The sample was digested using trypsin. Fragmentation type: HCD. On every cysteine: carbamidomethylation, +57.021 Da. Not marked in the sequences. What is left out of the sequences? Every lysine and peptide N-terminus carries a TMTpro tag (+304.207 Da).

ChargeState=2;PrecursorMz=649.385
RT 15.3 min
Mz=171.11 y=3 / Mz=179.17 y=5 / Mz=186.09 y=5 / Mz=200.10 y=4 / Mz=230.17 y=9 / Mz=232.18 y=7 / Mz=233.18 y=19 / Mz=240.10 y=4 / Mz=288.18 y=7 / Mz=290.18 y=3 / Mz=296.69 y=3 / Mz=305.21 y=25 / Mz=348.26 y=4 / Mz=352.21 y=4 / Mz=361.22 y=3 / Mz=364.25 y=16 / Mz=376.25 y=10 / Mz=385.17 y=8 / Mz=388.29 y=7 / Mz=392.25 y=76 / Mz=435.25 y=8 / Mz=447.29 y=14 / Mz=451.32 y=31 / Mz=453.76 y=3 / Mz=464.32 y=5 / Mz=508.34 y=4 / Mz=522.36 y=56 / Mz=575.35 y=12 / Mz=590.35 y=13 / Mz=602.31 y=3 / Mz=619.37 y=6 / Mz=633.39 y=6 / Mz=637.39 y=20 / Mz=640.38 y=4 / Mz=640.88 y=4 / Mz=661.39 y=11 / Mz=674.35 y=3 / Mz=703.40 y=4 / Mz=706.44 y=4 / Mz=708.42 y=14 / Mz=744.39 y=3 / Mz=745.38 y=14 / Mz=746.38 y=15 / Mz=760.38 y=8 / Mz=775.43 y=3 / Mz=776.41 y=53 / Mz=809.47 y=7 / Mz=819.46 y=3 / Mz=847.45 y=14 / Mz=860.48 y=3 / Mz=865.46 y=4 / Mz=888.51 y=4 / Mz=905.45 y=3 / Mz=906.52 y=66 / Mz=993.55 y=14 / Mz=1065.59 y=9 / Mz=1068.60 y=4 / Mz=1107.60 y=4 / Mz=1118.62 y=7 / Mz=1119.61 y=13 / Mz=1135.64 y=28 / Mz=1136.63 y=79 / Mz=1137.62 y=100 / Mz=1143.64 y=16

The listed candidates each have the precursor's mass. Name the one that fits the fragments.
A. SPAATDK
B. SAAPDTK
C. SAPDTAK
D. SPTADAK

Candidate D: SPTADAK. Totals of matched b and y ions: 6 for A, 5 for B, 7 for C and 12 for D.

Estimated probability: 99%
Marked peaks:
ion	m/z
b1	392.25
y6	906.52
y2	522.36
b5	776.41
y1	451.32
tag ion	305.21
y3	637.39
a1	364.25
b6	847.45
y4	708.42
b3	590.35
b4	661.39
int PTAD	385.17
y5	809.47
y3-18	619.37
a4	633.39
precursor-17^2	640.88
precursor-18^2	640.38
y6-18	888.51
a6	819.46
y6^2	453.76